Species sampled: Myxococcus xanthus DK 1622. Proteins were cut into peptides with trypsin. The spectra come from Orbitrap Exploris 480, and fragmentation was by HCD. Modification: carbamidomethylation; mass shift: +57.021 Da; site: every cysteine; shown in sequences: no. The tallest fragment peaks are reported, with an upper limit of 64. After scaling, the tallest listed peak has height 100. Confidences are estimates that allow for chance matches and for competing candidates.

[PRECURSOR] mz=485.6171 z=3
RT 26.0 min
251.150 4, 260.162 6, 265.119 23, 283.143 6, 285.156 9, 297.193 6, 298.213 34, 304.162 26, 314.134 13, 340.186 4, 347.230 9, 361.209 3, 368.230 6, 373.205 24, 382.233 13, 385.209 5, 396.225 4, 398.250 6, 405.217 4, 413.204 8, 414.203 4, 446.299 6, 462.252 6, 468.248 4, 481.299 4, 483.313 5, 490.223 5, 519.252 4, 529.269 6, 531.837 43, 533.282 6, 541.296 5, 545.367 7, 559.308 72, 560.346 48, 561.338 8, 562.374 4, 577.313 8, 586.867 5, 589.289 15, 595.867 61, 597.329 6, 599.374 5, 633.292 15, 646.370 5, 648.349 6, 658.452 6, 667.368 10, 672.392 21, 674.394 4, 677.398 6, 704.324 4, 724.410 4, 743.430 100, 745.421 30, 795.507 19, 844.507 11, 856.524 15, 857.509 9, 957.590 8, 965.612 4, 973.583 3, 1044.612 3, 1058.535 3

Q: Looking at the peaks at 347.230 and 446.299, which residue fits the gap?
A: Gap: 99.069 | Match: valine (V) | Residue mass: 99.068

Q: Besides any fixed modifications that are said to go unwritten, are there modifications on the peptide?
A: None to report.

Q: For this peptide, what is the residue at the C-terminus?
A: Lysine, symbol K.

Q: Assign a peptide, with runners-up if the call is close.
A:
- TYAGPGLHIVVLSK | 99%

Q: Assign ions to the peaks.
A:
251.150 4 [?], 260.162 6 [?], 265.119 23 [b2], 283.143 6 [internal AGPG], 285.156 9 [?], 297.193 6 [?], 298.213 34 [?], 304.162 26 [?], 314.134 13 [?], 340.186 4 [?], 347.230 9 [y3], 361.209 3 [?], 368.230 6 [?], 373.205 24 [?], 382.233 13 [?], 385.209 5 [?], 396.225 4 [?], 398.250 6 [?], 405.217 4 [?], 413.204 8 [?], 414.203 4 [?], 446.299 6 [y4], 462.252 6 [?], 468.248 4 [?], 481.299 4 [?], 483.313 5 [y9++], 490.223 5 [b5], 519.252 4 [?], 529.269 6 [?], 531.837 43 [y10++], 533.282 6 [?], 541.296 5 [?], 545.367 7 [y5], 559.308 72 [?], 560.346 48 [y11++], 561.338 8 [?], 562.374 4 [?], 577.313 8 [?], 586.867 5 [y12-H2O++], 589.289 15 [?], 595.867 61 [y12++], 597.329 6 [?], 599.374 5 [?], 633.292 15 [?], 646.370 5 [?], 648.349 6 [?], 658.452 6 [y6], 667.368 10 [?], 672.392 21 [?], 674.394 4 [?], 677.398 6 [y13++], 704.324 4 [?], 724.410 4 [?], 743.430 100 [?], 745.421 30 [?], 795.507 19 [y7], 844.507 11 [?], 856.524 15 [?], 857.509 9 [?], 957.590 8 [?], 965.612 4 [y9], 973.583 3 [?], 1044.612 3 [?], 1058.535 3 [?]
Looks chimeric with: LLALPTDVK, charge 2, m/z 485.30; its peaks: b3 298.213, y3 361.209, y5 559.308, y6 672.392, y7 743.430